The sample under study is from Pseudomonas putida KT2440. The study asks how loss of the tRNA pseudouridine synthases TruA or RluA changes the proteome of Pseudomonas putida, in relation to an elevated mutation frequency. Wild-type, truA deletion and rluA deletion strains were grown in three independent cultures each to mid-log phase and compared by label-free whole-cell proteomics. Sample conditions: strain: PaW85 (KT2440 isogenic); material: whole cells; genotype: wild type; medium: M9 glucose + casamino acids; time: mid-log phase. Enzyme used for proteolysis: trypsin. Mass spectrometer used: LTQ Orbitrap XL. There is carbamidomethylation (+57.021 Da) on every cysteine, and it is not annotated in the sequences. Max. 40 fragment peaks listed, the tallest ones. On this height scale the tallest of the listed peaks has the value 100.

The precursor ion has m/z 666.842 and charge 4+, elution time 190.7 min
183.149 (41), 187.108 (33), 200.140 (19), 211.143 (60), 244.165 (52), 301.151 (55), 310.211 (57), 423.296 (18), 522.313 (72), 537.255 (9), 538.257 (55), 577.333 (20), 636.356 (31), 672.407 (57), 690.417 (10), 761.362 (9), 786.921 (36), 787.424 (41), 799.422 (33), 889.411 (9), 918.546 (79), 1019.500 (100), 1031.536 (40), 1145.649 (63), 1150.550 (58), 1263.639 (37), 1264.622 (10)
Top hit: EFRVDNQTTPIVLMGYYNPIHR at M+1
Estimated confidence: fairly high, 90%
Could also be: none
Calculated mass: 2662.3326 Da | Backbone bonds with an ion: 9 of 21 | Order not fixed by the main ion series: E1-N6, P10-V12, G15-Y16, P19-R22
Annotated peaks:
y4 522.313
y5 636.356
y6 799.422
y8 1019.500
y9 1150.550
y10 1263.639
y13^2+ 786.921
b6 761.362
b7 889.411
b9-H2O^2+ 537.255
internal-PIV 310.211
internal-PIVL 423.296
y13^2+ isotope 787.424